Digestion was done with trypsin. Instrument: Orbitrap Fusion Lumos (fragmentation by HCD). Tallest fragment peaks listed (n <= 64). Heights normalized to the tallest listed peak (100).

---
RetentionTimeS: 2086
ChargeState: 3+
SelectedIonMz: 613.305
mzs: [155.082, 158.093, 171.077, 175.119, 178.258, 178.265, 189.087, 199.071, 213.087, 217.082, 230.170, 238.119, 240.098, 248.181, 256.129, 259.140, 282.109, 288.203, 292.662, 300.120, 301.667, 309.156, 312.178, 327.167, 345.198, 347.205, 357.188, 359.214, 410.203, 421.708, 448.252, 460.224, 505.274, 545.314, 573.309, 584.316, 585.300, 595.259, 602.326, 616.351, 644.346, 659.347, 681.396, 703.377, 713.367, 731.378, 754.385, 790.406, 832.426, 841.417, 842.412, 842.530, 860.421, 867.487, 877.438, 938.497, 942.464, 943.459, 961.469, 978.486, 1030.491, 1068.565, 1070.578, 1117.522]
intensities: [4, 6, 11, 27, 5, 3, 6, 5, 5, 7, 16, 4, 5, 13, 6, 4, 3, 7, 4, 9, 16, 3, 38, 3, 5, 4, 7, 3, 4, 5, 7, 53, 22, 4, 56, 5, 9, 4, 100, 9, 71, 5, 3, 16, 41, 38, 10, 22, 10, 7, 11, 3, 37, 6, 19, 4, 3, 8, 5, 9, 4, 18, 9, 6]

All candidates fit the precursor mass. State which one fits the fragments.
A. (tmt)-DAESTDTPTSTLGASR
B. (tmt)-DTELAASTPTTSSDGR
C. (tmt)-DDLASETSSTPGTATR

C
Tally of matched b and y ions: 2 for A, 2 for B and 17 for C.

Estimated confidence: confident, 99%
Annotated peaks: internal PG (155.082); y(1)-NH3+ (158.093); internal TS-H2O (171.077); y(1)+ (175.119); internal TS (189.087); internal SE-H2O (199.071); internal SE (217.082); tag ion (230.170); internal TPG-H2O (238.119); internal TPG (256.129); y(2)-NH3+ (259.140); y(6)-H2O++ (292.662); y(6)++ (301.667); internal PGTA (327.167); b(1)+ (345.198); y(3)+ (347.205); y(4)+ (448.252); b(2)+ (460.224); y(5)+ (505.274); a(3)+ (545.314); b(3)+ (573.309); y(6)-H2O+ (584.316); y(6)-NH3+ (585.300); y(6)+ (602.326); a(4)+ (616.351); b(4)+ (644.346); y(7)+ (703.377); b(5)-H2O+ (713.367); b(5)+ (731.378); y(8)+ (790.406); a(6)+ (832.426); b(6)-H2O+ (842.412); b(6)+ (860.421); y(9)+ (877.438); b(7)-H2O+ (943.459); b(7)+ (961.469); y(10)+ (978.486); b(8)-H2O+ (1030.491); b(9)-H2O+ (1117.522)